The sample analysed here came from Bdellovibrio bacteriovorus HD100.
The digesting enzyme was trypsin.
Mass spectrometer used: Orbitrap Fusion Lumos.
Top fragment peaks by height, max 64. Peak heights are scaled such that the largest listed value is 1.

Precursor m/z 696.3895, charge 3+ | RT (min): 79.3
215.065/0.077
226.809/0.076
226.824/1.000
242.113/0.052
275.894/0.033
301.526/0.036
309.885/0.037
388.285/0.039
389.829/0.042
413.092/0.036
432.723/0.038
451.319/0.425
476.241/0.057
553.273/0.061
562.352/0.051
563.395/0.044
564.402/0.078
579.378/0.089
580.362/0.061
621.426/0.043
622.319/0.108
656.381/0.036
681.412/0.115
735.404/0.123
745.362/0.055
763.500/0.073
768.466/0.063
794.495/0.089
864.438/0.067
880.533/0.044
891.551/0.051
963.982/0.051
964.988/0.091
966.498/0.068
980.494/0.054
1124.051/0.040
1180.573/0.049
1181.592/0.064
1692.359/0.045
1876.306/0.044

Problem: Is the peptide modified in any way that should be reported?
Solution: Yes. Modification(s): a TMTpro tag on the N-terminus and a TMTpro tag on K14.

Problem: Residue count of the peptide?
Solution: The peptide has 14 residues.

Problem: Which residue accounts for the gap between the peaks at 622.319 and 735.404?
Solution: The residue matching the gap of 113.085 is leucine or isoleucine (L/I), residue mass 113.084.

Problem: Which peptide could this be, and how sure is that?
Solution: [TMTpro]-EMGLESATGILTEK[TMTpro] - 0.99

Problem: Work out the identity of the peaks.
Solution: {"451.32": "y1", "562.35": "y2-H2O", "580.36": "y2", "622.32": "b3", "681.41": "y3", "735.40": "b4", "794.50": "y4", "864.44": "b5", "1180.57": "b9"}

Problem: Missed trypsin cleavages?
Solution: None.

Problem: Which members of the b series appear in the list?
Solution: b3, b4, b5 and b9.

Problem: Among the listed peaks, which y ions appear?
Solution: y1, y2, y3 and y4.

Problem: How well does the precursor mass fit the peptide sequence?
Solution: The m/z should be 696.3898 in theory, so the error is -0.5 ppm.